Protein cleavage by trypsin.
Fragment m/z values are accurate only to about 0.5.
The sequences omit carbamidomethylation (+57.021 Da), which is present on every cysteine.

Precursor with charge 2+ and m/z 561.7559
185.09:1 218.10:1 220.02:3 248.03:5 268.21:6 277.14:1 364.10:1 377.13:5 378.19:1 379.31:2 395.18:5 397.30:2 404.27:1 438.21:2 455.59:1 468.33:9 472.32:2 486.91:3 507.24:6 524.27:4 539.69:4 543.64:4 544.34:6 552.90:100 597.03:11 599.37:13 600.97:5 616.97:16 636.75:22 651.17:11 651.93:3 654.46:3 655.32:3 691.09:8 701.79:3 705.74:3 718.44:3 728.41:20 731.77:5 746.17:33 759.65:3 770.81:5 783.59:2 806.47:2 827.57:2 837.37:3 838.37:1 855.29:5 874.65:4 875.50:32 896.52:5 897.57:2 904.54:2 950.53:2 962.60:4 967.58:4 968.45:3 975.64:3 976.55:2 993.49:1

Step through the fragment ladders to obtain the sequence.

The neutral mass calculated from the precursor m/z 561.7559 and charge 2+ is 1121.497 Da.

y ions: C-terminus first, starting mass water plus a proton (19.018):
y ion 268.21: +249.19 = residues left unassigned
y ion 397.30: +129.09 = E
y ion 468.33: +71.03 = A
y ion 599.37: +131.04 = M
y ion 728.41: +129.04 = E
y ion 875.50: +147.09 = F
y ion 962.60: +87.10 = S
Last y -> MH+ (whole peptide): 159.90 = C(+57.02)

Series: b; read from: N-terminus; start: a proton (1.007):
b2 248.03: +247.02 = a gap consistent with C(+57.02) + S
b3 395.18: +147.15 = F
b4 524.27: +129.09 = E
b ion 855.29: +331.02 = residues left unassigned
b ion 968.45: +113.16 = L/I
Taking water and the last b ion from MH+ leaves 136.04 = residues left unassigned

So far the sequence reads CSFEMAEL{136.04}, with masses in place of the unread parts. L is written for L/I.

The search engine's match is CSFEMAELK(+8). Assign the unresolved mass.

K(+8) accounts for the 136.04 gap (calc. 136.109).
Its calculated mass is 1121.498 Da, and the precursor gives 1121.497.

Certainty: high
Fragment assignments: y2 (268.21) | y3 (397.30) | y4 (468.33) | y5 (599.37) | y6 (728.41) | y7 (875.50) | y8 (962.60) | b2 (248.03) | b3 (395.18) | b4 (524.27) | b7 (855.29) | b8 (968.45) | y3-H2O (379.31) | b3-H2O (377.13) | b7-H2O (837.37) | a2 (220.02) | precursor-H2O++ (552.90) | b3-H2O isotope (378.19) | b7-H2O isotope (838.37)